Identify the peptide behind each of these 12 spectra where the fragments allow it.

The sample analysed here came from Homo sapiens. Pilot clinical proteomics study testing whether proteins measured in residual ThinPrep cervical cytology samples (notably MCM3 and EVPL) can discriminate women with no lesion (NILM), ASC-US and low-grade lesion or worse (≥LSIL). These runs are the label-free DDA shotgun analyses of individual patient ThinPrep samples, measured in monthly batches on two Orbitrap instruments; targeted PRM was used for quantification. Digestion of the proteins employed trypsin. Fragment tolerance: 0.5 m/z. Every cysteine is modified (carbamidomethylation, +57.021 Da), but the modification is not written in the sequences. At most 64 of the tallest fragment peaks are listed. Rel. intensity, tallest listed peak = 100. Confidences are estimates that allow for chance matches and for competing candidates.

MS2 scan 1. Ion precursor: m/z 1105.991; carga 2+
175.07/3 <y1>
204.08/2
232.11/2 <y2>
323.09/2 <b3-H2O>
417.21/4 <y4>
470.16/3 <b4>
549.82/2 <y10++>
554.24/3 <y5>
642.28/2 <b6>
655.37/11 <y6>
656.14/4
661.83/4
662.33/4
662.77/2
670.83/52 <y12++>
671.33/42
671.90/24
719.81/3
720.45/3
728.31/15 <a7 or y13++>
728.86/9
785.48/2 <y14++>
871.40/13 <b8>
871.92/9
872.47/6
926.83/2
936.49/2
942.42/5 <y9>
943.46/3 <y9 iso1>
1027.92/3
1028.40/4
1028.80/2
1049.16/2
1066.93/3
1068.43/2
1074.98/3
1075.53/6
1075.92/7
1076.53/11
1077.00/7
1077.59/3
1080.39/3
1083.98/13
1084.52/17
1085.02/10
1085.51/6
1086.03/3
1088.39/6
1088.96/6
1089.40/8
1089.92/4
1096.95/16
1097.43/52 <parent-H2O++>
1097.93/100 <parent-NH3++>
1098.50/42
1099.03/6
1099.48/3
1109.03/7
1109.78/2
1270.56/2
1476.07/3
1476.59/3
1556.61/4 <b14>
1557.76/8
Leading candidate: (-17.03)-QTQEATNDQNRGTETHGQGR, probability 0.99
Share of listed intensity explained: 45%
Neutral mass: 2209.967 Da

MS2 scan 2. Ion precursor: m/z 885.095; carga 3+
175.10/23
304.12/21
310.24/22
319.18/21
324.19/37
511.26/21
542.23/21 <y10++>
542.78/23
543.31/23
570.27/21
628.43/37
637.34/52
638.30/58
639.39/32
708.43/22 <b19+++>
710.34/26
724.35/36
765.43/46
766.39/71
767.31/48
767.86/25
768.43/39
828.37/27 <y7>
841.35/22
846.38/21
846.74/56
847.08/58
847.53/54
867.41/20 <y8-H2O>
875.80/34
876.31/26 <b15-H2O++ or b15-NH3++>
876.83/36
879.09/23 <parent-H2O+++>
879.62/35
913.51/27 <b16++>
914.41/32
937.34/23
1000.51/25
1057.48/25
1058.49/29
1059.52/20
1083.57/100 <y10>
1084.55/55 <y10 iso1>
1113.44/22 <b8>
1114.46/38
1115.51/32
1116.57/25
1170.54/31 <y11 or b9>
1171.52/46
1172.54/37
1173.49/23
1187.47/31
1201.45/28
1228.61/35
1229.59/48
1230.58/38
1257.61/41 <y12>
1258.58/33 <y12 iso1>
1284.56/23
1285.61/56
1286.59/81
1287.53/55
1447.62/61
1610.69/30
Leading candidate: KYQKEEFCGLLSSPTGPLSSCHK, probability 0.60
Neutral mass: 2652.263 Da

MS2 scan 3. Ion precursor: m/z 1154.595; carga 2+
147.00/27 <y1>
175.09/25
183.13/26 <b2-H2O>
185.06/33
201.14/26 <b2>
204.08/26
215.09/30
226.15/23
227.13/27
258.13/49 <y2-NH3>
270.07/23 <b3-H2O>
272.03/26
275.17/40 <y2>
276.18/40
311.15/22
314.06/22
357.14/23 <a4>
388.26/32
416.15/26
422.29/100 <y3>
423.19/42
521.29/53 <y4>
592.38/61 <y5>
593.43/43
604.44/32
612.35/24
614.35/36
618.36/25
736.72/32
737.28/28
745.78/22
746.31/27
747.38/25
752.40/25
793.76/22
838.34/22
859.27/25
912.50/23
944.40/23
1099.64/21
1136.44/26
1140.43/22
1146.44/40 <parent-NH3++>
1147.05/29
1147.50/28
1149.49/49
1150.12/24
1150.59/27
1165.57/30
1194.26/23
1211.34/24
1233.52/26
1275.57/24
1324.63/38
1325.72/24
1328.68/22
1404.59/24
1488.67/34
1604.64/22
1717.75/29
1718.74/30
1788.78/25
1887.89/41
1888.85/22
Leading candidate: ISSPTETERCIESLIAVFQK, probability 0.90
Share of listed intensity explained: 24%
Neutral mass: 2307.175 Da

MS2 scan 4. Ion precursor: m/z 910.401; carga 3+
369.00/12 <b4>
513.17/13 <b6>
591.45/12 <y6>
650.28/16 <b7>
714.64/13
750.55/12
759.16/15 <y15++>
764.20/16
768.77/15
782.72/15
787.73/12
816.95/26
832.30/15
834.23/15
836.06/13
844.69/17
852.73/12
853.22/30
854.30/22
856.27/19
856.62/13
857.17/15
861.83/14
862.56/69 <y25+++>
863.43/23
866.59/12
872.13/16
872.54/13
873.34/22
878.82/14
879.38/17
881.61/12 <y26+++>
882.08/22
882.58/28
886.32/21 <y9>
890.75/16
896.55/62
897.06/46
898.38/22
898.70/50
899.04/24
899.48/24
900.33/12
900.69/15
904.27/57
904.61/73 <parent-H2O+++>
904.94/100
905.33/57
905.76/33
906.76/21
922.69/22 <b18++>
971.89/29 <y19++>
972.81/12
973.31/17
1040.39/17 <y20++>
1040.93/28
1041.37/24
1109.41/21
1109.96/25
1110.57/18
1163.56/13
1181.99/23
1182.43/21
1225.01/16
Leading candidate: SGHSGSHHSHTTSQGRSDASHGQSGSR, probability 0.90
Share of listed intensity explained: 20%
Neutral mass: 2728.181 Da

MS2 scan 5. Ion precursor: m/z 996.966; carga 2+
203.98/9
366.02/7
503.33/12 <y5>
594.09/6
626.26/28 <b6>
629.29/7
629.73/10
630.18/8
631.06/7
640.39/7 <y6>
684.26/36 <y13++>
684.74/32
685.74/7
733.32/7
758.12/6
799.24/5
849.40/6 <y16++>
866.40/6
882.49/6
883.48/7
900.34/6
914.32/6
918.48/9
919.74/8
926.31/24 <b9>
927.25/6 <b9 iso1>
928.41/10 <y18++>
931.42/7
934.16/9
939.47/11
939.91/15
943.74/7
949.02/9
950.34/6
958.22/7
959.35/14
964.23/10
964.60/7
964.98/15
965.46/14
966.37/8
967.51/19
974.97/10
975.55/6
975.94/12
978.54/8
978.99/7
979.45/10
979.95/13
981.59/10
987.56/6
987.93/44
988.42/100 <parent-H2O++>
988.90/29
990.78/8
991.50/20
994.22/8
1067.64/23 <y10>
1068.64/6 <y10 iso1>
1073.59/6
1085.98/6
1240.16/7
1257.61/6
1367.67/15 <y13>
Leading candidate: HSASQDGQDTIRGHPGSSR, probability 0.90
Share of listed intensity explained: 34%
Neutral mass: 1991.917 Da

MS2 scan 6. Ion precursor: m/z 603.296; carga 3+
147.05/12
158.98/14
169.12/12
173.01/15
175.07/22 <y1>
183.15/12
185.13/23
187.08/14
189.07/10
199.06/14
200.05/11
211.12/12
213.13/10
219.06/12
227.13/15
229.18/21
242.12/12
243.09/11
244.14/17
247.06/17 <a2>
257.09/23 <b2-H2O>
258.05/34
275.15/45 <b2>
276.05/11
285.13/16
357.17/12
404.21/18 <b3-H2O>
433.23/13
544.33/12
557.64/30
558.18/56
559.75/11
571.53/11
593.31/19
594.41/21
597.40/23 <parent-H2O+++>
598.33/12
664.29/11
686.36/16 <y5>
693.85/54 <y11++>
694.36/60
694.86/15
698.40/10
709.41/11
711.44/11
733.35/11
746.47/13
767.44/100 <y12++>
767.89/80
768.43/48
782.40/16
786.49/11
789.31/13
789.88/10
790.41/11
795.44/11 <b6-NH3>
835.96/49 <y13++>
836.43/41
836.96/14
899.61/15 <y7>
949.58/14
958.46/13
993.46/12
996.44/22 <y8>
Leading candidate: HHFPRHPNVFGFCR, probability 0.99
Share of listed intensity explained: 31%
Neutral mass: 1806.866 Da

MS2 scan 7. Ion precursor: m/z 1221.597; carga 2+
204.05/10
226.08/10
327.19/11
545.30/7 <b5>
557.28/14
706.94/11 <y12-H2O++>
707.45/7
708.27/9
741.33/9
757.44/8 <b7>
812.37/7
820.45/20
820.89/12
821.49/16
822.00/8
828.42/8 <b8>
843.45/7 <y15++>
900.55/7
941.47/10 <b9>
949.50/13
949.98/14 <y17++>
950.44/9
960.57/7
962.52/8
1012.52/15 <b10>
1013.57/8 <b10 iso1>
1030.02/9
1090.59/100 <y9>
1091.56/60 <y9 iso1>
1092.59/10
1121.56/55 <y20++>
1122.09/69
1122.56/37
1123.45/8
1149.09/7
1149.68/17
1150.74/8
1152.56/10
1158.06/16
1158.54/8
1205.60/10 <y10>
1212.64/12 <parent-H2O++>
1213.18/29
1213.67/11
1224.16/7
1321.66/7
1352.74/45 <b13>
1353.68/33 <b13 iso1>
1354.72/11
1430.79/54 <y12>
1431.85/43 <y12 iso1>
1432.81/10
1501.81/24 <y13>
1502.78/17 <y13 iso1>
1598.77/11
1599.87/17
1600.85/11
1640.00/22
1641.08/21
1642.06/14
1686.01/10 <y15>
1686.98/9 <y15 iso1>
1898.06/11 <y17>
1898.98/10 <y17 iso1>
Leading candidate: LSPSCPDALAPKDPCTANPFRK, probability 0.90
Share of listed intensity explained: 52%
Neutral mass: 2441.179 Da

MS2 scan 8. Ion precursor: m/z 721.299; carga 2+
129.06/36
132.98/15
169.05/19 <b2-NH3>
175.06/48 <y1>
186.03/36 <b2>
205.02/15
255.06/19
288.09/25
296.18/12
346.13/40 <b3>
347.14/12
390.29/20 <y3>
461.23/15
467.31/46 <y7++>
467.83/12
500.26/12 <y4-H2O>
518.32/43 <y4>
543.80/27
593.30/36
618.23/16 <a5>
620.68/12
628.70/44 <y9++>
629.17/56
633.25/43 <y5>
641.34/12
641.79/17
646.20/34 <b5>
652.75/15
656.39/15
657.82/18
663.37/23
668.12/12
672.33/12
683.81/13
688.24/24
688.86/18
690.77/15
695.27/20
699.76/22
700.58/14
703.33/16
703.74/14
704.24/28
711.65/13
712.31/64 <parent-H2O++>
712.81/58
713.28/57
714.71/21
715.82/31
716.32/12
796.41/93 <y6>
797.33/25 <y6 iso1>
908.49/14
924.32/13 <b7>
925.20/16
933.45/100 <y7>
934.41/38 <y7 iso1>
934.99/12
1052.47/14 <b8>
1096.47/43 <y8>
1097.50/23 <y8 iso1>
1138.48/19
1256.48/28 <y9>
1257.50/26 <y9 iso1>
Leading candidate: GQCYHYDQTNR, probability 0.99
Share of listed intensity explained: 50%
Neutral mass: 1440.583 Da

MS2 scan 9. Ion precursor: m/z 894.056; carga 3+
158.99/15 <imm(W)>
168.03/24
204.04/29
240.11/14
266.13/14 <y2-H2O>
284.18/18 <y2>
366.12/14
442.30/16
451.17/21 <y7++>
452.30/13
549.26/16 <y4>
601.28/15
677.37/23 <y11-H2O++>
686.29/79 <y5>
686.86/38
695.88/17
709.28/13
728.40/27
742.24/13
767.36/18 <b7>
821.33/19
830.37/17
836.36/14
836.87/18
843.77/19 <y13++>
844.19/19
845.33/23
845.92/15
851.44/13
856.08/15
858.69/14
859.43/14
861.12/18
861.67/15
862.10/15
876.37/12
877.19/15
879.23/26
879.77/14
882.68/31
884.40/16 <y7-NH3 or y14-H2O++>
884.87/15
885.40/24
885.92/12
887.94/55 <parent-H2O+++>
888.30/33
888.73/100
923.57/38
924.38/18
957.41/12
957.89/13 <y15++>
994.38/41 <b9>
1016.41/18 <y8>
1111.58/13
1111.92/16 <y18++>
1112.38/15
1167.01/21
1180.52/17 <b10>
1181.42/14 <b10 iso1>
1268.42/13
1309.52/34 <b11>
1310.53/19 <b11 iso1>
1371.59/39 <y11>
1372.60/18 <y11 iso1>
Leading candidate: DSQQNGHQVWEPEEDSQHHQHK, probability 0.90
Share of listed intensity explained: 38%
Neutral mass: 2679.146 Da

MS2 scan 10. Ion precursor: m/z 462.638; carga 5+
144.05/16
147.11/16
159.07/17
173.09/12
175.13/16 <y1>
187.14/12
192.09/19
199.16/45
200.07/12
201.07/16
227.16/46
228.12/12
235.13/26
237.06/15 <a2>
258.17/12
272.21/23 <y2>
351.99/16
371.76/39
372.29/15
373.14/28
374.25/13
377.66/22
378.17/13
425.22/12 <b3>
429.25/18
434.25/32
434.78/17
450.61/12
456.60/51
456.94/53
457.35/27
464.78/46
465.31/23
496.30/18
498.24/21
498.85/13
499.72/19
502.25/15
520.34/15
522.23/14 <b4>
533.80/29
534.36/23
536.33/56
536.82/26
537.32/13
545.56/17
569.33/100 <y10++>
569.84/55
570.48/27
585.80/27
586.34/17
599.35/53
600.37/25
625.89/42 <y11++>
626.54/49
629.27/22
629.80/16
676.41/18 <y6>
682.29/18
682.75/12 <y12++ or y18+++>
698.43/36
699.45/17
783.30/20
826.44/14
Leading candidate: YTCPHSAEILAAYRPAVHPR, probability 0.99
Share of listed intensity explained: 16%
Neutral mass: 2308.154 Da

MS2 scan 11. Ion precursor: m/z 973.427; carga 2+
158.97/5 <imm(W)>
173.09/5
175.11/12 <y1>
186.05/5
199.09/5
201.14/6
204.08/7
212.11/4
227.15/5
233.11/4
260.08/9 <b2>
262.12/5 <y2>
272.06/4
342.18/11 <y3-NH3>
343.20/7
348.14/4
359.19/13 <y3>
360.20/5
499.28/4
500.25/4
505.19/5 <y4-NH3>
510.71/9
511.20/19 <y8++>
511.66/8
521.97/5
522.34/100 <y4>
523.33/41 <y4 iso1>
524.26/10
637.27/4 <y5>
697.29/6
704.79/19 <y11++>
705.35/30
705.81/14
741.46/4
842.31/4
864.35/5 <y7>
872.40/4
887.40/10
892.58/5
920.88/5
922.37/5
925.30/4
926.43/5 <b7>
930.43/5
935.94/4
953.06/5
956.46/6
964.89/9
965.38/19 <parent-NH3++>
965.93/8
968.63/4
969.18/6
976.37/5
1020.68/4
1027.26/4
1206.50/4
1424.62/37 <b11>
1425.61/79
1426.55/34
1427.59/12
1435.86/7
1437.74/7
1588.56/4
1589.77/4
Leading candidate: MQYDWSDRNLDYPSR, probability 0.99
Share of listed intensity explained: 43%
Neutral mass: 1944.839 Da

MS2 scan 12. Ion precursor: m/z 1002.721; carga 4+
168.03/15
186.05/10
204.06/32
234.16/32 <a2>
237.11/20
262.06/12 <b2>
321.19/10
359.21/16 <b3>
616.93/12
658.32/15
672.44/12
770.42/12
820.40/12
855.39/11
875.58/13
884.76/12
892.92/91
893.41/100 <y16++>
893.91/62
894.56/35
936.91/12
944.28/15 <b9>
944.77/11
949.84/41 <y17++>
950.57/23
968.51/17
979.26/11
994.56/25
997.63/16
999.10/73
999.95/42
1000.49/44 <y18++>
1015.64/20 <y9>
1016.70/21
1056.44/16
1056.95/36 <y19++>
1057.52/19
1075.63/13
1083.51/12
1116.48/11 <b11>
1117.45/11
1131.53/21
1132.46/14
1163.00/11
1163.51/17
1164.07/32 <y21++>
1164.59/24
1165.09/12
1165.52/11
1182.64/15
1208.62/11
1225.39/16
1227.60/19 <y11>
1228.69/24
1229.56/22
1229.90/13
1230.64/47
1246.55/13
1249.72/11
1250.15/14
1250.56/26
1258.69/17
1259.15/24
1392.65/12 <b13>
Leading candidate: NFPPSQDASGDLYTTSSQLTLPATQCPDGKSVTCHVK, probability 0.90
Share of listed intensity explained: 27%
Neutral mass: 4006.855 Da